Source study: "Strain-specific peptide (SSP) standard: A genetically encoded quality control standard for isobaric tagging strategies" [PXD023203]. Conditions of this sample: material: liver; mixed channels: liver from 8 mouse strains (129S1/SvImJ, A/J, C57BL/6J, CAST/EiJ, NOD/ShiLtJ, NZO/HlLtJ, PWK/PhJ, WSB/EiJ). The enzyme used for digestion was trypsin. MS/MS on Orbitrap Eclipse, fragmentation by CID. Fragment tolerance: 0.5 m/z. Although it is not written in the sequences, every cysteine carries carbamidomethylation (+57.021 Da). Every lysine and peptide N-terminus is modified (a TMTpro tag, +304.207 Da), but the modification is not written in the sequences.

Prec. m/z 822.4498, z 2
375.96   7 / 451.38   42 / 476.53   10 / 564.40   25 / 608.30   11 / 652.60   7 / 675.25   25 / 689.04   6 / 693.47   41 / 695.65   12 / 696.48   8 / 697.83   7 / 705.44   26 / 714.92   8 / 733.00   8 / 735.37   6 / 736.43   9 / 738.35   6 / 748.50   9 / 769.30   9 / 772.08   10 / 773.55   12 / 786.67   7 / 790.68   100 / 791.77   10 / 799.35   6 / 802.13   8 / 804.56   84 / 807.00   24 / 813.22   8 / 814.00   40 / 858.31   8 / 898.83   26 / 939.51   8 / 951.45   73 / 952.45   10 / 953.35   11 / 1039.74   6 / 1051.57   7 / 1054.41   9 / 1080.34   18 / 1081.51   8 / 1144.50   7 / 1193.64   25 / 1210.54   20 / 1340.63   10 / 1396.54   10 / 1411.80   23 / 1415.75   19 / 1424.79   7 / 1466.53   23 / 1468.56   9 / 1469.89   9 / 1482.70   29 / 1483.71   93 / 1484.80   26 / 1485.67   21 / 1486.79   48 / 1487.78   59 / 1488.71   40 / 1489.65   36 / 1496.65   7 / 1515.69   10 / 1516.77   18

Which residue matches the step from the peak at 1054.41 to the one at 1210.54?
The interval measures 156.13 and matches arginine (R), residue mass 156.10.

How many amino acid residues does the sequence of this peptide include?
Length: 8 residues.

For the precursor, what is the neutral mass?
By the relation M = (m/z − 1.00728) × 2, M is 1642.885 Da.

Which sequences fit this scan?
ERDMDELK
Confidence: 98%

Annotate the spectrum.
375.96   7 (unknown) / 451.38   42 (y1) / 476.53   10 (unknown) / 564.40   25 (y2) / 608.30   11 (unknown) / 652.60   7 (unknown) / 675.25   25 (unknown) / 689.04   6 (unknown) / 693.47   41 (y3) / 695.65   12 (unknown) / 696.48   8 (unknown) / 697.83   7 (unknown) / 705.44   26 (b3) / 714.92   8 (unknown) / 733.00   8 (unknown) / 735.37   6 (unknown) / 736.43   9 (unknown) / 738.35   6 (unknown) / 748.50   9 (unknown) / 769.30   9 (unknown) / 772.08   10 (unknown) / 773.55   12 (unknown) / 786.67   7 (unknown) / 790.68   100 (unknown) / 791.77   10 (unknown) / 799.35   6 (unknown) / 802.13   8 (unknown) / 804.56   84 (unknown) / 807.00   24 (unknown) / 813.22   8 (unknown) / 814.00   40 (unknown) / 858.31   8 (unknown) / 898.83   26 (unknown) / 939.51   8 (y5) / 951.45   73 (b5) / 952.45   10 (b5 M+1) / 953.35   11 (unknown) / 1039.74   6 (unknown) / 1051.57   7 (unknown) / 1054.41   9 (y6) / 1080.34   18 (unknown) / 1081.51   8 (unknown) / 1144.50   7 (unknown) / 1193.64   25 (b7 or y7-17) / 1210.54   20 (y7) / 1340.63   10 (unknown) / 1396.54   10 (unknown) / 1411.80   23 (unknown) / 1415.75   19 (unknown) / 1424.79   7 (unknown) / 1466.53   23 (unknown) / 1468.56   9 (unknown) / 1469.89   9 (unknown) / 1482.70   29 (unknown) / 1483.71   93 (unknown) / 1484.80   26 (unknown) / 1485.67   21 (unknown) / 1486.79   48 (unknown) / 1487.78   59 (unknown) / 1488.71   40 (unknown) / 1489.65   36 (unknown) / 1496.65   7 (unknown) / 1515.69   10 (unknown) / 1516.77   18 (unknown)

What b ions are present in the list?
b3 and b5.

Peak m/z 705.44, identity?
You are looking at b3 at m/z 705.44, which corresponds to the first 3 residues (ERD), charge 1+.

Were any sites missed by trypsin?
1, C-terminal to R2.

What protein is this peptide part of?
Sodium/potassium-transporting ATPase subunit alpha-1 (Atp1a1, Q8VDN2), residues 29 to 36.